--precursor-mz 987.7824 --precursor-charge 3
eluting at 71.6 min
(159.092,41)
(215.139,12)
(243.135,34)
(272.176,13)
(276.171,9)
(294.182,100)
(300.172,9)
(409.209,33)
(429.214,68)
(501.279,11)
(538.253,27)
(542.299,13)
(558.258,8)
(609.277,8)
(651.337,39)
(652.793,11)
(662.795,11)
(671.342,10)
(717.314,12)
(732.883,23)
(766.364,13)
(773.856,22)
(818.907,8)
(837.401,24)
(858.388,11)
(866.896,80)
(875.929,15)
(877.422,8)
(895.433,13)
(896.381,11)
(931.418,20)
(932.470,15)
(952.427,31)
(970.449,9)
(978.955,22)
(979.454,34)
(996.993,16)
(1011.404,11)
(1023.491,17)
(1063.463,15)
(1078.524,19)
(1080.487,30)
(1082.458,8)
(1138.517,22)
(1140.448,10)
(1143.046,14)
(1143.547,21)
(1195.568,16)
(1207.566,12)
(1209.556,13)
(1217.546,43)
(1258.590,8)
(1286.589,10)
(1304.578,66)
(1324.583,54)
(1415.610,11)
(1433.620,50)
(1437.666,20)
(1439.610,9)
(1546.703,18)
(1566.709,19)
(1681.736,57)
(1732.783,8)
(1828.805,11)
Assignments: y(9)^2+ 429.21 | y(5) 501.28 | y(15)^2+ 732.88 | y(17)^2+ 818.91 | y(18)^2+ 875.93 | y(19)^2+ 932.47 | y(20)^2+ 996.99 | y(11)-18 1023.49 | y(21)^2+ 1078.52 | y(22)^2+ 1143.05 | y(22)^2+ isotope 1143.55 | y(13) 1195.57 | y(23)^2+ 1207.57
Possible identities:
- [+42.0106]-MESGTEEYELNGDLRPGSPGSPDASPAR | 90%
Molecular formula: C122H189N35O49S
Backbone bonds with an ion: 11 of 27
Protein: Ninjurin 1 (Ninj1, A0A8C2LX86)
Position in protein: 1-28
Organism: Cricetulus griseus
Observed mass: 2960.325 Da
Order taken from the database: M1-T5, G12-D13, L14-R15, P16-P19, G20-D23, A24-R28
Apparently also in the isolation window: IEWLESHQDADIEDFK (2+), giving b(2) 243.14 | y(2) 294.18 | y(3) 409.21 | y(4) 538.25 | b(4) 542.30 | y(5) 651.34 | b(5) 671.34 | y(6) 766.36 | y(7) 837.40 | b(7) 895.43 | y(8) 952.43 | y(9) 1080.49 | b(9) 1138.52 | b(10) 1209.56 | y(10) 1217.55 | y(11) 1304.58 | b(11) 1324.58 | y(12) 1433.62 | b(12) 1437.67 | y(13) 1546.70 | b(13) 1566.71 | b(14) 1681.74 | y(14) 1732.78 | b(15) 1828.81

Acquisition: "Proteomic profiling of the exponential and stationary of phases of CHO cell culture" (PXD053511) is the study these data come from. Origin (species): Cricetulus griseus. Sample conditions: strain: CHO-K1GS (non-antibody producing); material: cell pellet; medium: CD FortiCHO with 4 mM L-glutamine; treatment: cycloheximide before harvest; dose: 100 µg/ml for 5 min; time: 96 h (exponential phase). The protein sample was treated with trypsin for digestion. Fragment spectra were generated by HCD and measured on Orbitrap Eclipse.